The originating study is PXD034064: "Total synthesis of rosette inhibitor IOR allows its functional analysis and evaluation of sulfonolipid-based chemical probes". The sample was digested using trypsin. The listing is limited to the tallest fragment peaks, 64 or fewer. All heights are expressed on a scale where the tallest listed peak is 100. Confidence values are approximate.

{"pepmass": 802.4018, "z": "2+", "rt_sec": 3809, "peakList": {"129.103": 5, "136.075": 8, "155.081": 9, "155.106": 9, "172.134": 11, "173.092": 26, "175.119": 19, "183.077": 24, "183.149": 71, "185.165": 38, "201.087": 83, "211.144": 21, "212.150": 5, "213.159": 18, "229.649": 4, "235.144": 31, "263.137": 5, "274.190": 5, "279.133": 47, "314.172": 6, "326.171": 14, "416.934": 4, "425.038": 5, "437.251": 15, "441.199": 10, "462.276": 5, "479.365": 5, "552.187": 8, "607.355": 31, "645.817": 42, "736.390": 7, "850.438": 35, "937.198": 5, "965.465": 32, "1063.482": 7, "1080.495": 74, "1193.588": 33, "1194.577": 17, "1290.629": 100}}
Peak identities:
mz,ion
136.075,immonium Y
173.092,a_2
175.119,y_1
183.077,b_2-H2O
183.149,IP-CO internal
201.087,b_2
211.144,IP internal
235.144,YV-CO internal
263.137,YV internal
274.190,y_2
314.172,b_3
326.171,PLD internal
437.251,y_3
441.199,PLDD internal
607.355,y_5
645.817,y_11(2+)
736.390,y_6
850.438,y_7
965.465,y_8
1063.482,y_9-NH3
1080.495,y_9
1193.588,y_10
1290.629,y_11
Potential peptides:
1) EAIPLDDNEGIYVR - very high, 99%
Mods: none | Monoisotopic mass: 1602.7890 Da | Explained intensity: 78% | Bond coverage: 11 of 13 | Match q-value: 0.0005 | From protein: Major vault protein (PTSG_09266, F2UN76) | Protein positions: 383-396 | Taxon: Salpingoeca rosetta